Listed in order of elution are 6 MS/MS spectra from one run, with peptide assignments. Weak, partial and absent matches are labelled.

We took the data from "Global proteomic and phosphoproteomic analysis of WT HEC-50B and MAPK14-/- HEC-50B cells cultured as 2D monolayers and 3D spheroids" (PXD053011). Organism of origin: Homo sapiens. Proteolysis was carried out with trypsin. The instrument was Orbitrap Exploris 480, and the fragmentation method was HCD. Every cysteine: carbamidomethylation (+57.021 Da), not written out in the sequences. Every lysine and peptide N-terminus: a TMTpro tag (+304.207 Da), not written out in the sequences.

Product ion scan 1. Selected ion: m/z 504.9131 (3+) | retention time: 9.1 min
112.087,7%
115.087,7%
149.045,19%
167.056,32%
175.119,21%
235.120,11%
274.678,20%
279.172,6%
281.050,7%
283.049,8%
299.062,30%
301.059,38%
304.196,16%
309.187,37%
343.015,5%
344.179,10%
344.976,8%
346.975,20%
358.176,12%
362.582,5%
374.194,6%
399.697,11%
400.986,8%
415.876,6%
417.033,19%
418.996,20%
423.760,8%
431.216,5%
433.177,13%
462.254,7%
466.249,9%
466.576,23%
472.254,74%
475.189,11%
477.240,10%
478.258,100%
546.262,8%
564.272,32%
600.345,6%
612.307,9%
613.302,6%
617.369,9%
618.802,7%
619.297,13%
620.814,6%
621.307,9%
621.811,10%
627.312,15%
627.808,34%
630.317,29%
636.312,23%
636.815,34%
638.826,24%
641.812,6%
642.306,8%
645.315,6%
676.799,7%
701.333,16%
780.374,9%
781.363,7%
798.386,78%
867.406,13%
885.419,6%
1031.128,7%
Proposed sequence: SRS[Phospho]PHSSQSR [near certain, 98%]
Theoretical neutral mass: 1511.7167 Da
Share of listed intensity explained: 33%
Bond coverage: 6 of 9
Measured neutral mass: 1511.717 Da
Peak annotations:
y7	798.39
prec-H3PO4^3	472.25
b3-H3PO4^2	309.19
y5	564.27
y1	175.12
b2^2	274.68
y6	701.33
y8-H3PO4	867.41
b3^2	358.18
y7^2	399.70
y4	477.24
y7-H2O	780.37
b3-H3PO4	617.37
y5-H2O	546.26
y7-NH3	781.36
imm R-NH3	112.09

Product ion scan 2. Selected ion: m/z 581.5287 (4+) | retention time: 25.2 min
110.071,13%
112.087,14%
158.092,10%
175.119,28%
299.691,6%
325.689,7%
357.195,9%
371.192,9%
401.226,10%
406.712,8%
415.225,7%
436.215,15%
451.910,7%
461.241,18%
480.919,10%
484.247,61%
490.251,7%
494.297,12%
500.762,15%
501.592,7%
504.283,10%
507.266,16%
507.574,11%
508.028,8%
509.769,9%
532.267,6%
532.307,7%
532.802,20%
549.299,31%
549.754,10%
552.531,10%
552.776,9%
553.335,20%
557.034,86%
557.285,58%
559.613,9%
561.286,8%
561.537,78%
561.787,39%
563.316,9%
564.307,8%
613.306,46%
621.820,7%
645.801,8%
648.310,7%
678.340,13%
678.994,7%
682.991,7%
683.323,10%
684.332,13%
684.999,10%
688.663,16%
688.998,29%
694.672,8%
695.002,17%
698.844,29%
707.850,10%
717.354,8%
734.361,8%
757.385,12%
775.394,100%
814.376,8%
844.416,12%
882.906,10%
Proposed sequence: RHCAPSPDRS[Phospho]PELSSSR [near certain, 99%]
Theoretical neutral mass: 2322.0861 Da
Share of listed intensity explained: 52%
Bond coverage: 10 of 16
Measured neutral mass: 2322.086 Da
Peak annotations:
y7	775.39
prec-H3PO4^4	557.03
prec-H3PO4^4 13C	557.29
b8^2	613.31
y5	549.30
y13-H3PO4^2	698.84
y1	175.12
b9^3	461.24
b6^2	507.27
y9-H3PO4^2	500.76
y4	436.22
imm R-NH3	112.09
imm H	110.07
y6	678.34
y8-H3PO4	844.42
y7-H2O	757.39
y16-H3PO4^2	882.91
y1-NH3	158.09
y9^2	549.75
b3-NH3^2	371.19
b11-H2O^2	814.38
y14-H3PO4^2	734.36
b4-NH3^2	406.71
b4^2	415.23
y5-NH3	532.27
b2^2	299.69

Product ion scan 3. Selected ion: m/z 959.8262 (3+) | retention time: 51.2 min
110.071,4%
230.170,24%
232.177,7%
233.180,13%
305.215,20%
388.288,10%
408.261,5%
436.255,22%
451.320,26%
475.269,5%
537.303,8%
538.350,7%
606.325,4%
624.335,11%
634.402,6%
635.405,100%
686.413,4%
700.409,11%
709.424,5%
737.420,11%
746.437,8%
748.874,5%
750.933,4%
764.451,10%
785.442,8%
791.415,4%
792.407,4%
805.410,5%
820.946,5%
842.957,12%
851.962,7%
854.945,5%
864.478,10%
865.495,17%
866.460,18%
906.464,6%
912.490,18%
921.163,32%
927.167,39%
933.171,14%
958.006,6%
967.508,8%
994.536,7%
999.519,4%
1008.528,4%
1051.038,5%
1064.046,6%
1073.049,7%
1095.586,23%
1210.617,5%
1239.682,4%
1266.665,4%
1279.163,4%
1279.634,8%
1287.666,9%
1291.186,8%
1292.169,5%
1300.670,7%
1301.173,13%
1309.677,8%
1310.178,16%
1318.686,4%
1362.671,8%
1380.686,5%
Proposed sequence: MTSLETKTS[Phospho]DTETEPSK [near certain, 98%]
Theoretical neutral mass: 2876.4548 Da
Share of listed intensity explained: 58%
Bond coverage: 16 of 16
Measured neutral mass: 2876.457 Da
Peak annotations:
y3	635.41
prec-H3PO4^3	927.17
y1	451.32
y7	1095.59
b1	436.26
intact tag	305.22
b5	866.46
y5	865.50
b10-H3PO4^2	842.96
b7^2	700.41
b3	624.34
b4	737.42
y4	764.45
b6	967.51
b2	537.30
y4-H2O	746.44
b9-H3PO4^2	785.44
y9-H3PO4	1279.63
y6	994.54
b14-H3PO4^2	1073.05
y2	538.35
b12-H3PO4^2	958.01
a1	408.26
y8	1210.62
y10-H3PO4	1380.69
a4	709.42
b8^2	750.93
b13-H3PO4^2	1008.53
b3-H2O	606.33

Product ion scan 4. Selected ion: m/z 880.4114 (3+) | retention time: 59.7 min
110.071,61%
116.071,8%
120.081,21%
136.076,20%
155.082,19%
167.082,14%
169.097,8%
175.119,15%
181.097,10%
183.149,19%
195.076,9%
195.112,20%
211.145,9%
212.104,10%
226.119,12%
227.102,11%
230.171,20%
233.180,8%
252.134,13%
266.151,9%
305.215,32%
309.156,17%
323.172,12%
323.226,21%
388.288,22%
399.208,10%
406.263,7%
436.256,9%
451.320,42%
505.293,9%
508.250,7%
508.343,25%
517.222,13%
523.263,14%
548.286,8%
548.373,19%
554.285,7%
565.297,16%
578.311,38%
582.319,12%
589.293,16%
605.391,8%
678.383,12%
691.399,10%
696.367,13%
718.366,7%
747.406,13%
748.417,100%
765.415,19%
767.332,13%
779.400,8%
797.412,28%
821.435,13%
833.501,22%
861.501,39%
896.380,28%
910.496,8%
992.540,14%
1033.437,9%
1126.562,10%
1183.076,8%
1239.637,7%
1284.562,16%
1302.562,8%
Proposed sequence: YNNTISELSS[Phospho]LHEEDSNFR [toss-up, 55%] / YNNTISELS[Phospho]SLHEEDSNFR [long shot, 30%]
These differ only in where the modification sits.
Measured neutral mass: 2638.212 Da
Peak annotations under the best match:
imm H	110.07
intact tag	305.22
b4	797.41
y7	896.38
imm F	120.08
imm Y	136.08
b2-NH3	565.30
y1	175.12
y4	523.26
b3	696.37
y6	767.33
y8^2	517.22
b2	582.32
b7	1126.56
y8	1033.44
b4-H2O	779.40
y11-H3PO4	1302.56
b5	910.50
b8	1239.64

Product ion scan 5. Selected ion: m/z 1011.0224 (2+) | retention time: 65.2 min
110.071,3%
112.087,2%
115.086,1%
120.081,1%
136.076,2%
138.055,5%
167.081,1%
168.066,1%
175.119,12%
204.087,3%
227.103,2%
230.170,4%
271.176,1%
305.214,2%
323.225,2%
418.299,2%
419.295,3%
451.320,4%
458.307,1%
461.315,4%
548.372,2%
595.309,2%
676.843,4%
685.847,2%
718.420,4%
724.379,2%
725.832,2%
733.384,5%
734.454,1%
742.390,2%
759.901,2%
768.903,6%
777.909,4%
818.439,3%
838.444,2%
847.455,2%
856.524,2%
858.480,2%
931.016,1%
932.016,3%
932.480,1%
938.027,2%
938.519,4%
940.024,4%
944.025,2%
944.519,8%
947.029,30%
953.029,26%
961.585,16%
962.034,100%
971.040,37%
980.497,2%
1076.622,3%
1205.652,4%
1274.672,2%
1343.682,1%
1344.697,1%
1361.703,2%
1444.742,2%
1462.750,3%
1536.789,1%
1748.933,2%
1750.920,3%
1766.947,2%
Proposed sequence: RTSS[Phospho]EDNLYLAVLR [likely, 80%] / RTS[Phospho]SEDNLYLAVLR [long shot, 15%]
These differ only in where the modification sits.
Measured neutral mass: 2020.030 Da
Peak annotations under the best match:
prec-H3PO4^2	962.03
y8	961.59
y1	175.12
b11-H3PO4^2	768.90
b10-H3PO4^2	733.38
b1	461.32
b9-H3PO4^2	676.84
b4-H3PO4	718.42
y10	1205.65
b12-H3PO4^2	818.44
y13-H3PO4	1462.75
intact tag	305.21
imm Y	136.08
b9^2	725.83
b13-H3PO4	1748.93
b8-H3PO4^2	595.31
y11-H3PO4	1274.67
imm R-NH3	112.09
b5-H3PO4	847.46
y12-H3PO4	1361.70
y4	458.31
y6	734.45
y2-NH3	271.18
b11-H3PO4	1536.79

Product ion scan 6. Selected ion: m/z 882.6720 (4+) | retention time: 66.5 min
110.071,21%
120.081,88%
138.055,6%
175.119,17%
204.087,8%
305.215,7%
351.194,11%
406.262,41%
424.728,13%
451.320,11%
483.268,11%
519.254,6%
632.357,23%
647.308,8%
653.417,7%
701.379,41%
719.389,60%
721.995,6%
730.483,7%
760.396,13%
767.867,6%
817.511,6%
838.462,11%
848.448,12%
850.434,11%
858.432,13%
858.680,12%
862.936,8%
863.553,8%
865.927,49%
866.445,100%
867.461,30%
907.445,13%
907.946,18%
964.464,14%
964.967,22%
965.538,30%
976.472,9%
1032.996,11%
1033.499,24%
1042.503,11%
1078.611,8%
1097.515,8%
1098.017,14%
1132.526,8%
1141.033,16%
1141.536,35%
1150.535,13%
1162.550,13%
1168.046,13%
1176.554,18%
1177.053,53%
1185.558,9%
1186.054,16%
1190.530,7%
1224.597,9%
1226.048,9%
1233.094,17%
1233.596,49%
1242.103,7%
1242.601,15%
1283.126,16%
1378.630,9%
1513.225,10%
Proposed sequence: TPESFVLASEHNT[Phospho]PVRSEWSELQSQER [near certain, 99%]
Theoretical neutral mass: 3526.6690 Da
Share of listed intensity explained: 55%
Bond coverage: 13 of 26
Measured neutral mass: 3526.659 Da
Peak annotations:
imm F	120.08
b4	719.39
y14^2	865.93
b4-H2O	701.38
b1	406.26
y19-H3PO4^2 13C	1141.54
y17-H3PO4^2 13C	1033.50
b3	632.36
y16-H3PO4^2 13C	964.97
imm H	110.07
y15-H3PO4^2 13C	907.95
y20-H3PO4^2	1176.55
y21-H3PO4^2	1233.09
y1	175.12
y19-H3PO4^2	1141.03
y18-H3PO4^2 13C	1098.02
y16-H3PO4^2	964.46
y15-H3PO4^2	907.45
y6	760.40
y9	1162.55
b5-H2O	848.45
b13-H3PO4^2	850.43
y17-H3PO4^2	1033.00
y11	1378.63
y8	976.47
b7	1078.61
y5	647.31
y18-H3PO4^2	1097.52
intact tag	305.22
y12^2	767.87
y4	519.25